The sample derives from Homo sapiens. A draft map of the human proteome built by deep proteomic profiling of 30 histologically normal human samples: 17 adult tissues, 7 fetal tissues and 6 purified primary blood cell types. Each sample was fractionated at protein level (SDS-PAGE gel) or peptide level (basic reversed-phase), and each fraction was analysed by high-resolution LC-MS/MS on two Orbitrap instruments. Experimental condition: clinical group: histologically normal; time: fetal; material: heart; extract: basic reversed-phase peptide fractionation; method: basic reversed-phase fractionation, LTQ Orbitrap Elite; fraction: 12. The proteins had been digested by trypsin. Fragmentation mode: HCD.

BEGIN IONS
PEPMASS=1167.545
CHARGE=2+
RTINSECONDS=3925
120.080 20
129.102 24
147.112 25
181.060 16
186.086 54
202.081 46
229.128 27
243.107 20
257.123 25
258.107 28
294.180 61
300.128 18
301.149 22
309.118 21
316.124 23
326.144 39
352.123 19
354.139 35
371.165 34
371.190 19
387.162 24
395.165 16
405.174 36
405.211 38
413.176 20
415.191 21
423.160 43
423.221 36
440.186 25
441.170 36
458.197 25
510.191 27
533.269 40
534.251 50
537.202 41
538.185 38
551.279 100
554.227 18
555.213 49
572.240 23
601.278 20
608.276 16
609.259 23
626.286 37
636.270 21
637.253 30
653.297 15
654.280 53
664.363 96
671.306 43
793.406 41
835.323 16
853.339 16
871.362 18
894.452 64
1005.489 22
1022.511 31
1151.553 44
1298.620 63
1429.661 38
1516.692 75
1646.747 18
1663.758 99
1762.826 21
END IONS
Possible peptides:
1) AGGANSNVFSMFEQTQ[+0.9840]IQEFK (prob. 99%)
Modifications: deamidation on Q16
Theoretical neutral mass: 2333.0634 Da
Backbone bonds with an ion: 18 of 20
Source protein: Myosin regulatory light chain 2, ventricular/cardiac muscle isoform (MYL2, P10916)
Location: 10-30
Neutral mass: 2333.075 Da
Order not shown by the fragments: A1-G3
Peak annotations: 147.112 [y1 +K]; 294.180 [y2 +F]; 423.221 [y3 +E]; 551.279 [y4 +Q]; 664.363 [y5 +I]; 793.406 [y6 +Q[+0.9840]]; 894.452 [y7 +T]; 1022.511 [y8 +Q]; 1151.553 [y9 +E]; 1298.620 [y10 +F]; 1429.661 [y11 +M]; 1516.692 [y12 +S]; 1663.758 [y13 +F]; 1762.826 [y14 +V]; 186.086 [b3 +AGG]; 257.123 [b4 +A]; 371.165 [b5 +N]; 458.197 [b6 +S]; 572.240 [b7 +N]; 671.306 [b8 +V]; 129.102 [y1-H2O]; 405.211 [y3-H2O]; 533.269 [y4-H2O]; 534.251 [y4-NH3]; 1005.489 [y8-NH3]; 354.139 [b5-NH3]; 440.186 [b6-H2O]; 441.170 [b6-NH3]; 554.227 [b7-H2O]; 555.213 [b7-NH3]; 653.297 [b8-H2O]; 654.280 [b8-NH3]; 229.128 [a4]; 202.081 [internal-NS]; 243.107 [internal-GAN]; 258.107 [internal-EQ]; 300.128 [internal-GGAN]; 301.149 [internal-SNV]; 316.124 [internal-NSN]; 371.190 [internal-Q[+0.9840]IQ]; 387.162 [internal-ANSN]; 405.174 [internal-FEQ]; 415.191 [internal-NSNV]; 120.080 [imm F]